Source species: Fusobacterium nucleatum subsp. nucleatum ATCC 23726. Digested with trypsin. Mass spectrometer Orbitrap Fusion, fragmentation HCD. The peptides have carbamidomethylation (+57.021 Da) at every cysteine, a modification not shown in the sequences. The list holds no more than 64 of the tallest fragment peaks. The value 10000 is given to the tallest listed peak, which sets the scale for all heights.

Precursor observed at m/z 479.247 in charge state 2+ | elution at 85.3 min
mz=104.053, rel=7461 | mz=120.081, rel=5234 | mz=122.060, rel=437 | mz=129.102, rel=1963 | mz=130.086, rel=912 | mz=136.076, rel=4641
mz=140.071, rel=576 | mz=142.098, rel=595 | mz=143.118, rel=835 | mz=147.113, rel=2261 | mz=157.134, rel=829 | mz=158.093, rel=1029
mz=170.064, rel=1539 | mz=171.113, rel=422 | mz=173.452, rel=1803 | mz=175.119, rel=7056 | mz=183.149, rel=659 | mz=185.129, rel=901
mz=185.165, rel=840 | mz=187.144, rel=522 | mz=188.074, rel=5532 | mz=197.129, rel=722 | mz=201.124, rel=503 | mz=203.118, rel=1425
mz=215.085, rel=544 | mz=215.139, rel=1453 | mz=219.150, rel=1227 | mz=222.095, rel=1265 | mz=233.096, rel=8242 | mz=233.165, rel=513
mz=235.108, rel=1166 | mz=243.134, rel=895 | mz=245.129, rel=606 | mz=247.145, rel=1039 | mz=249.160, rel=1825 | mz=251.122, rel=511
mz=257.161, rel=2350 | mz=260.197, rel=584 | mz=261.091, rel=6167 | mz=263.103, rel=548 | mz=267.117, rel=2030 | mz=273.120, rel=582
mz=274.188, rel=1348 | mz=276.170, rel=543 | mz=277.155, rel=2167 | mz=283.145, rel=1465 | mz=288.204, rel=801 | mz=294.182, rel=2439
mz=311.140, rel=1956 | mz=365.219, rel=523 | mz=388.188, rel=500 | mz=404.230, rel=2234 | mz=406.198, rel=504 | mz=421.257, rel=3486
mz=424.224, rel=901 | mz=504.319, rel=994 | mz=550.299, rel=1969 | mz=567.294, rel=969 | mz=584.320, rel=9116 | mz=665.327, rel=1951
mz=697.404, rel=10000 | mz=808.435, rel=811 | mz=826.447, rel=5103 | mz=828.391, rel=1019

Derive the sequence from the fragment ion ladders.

The uncharged mass of the precursor at m/z 479.247 (2+) is 956.479 Da.

Start at 19.018 (water plus a proton) and follow the y series from the C-terminus:
y1 175.119: +156.101 = R
y2 274.188: +99.069 = V
y3 421.257: +147.069 = F
y4 584.320: +163.063 = Y
y5 697.404: +113.084 = L/I
y6 826.447: +129.043 = E
Beyond the last y ion, up to the whole peptide (MH+): 131.04 = M

Assigned peptide MEIYFVR, theoretical mass 956.479 Da. Note that the steps do not separate L from I.

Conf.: secure
Labelled peaks: {"104.053": "imm. M", "120.081": "imm. F", "136.076": "imm. Y", "158.093": "y1-NH3", "175.119": "y1", "215.139": "int(EI-CO)", "219.150": "int(FV-CO)", "233.096": "a2", "243.134": "int(EI)", "247.145": "int(FV)", "249.160": "int(IY-CO)", "257.161": "y2-NH3", "261.091": "b2", "274.188": "y2", "277.155": "int(IY)", "283.145": "int(YF-CO)", "311.140": "int(YF)", "388.188": "int(EIY-H2O)", "404.230": "y3-NH3", "406.198": "int(EIY)", "421.257": "y3", "424.224": "int(IYF)", "567.294": "y4-NH3", "584.320": "y4", "697.404": "y5", "808.435": "y6-H2O", "826.447": "y6"}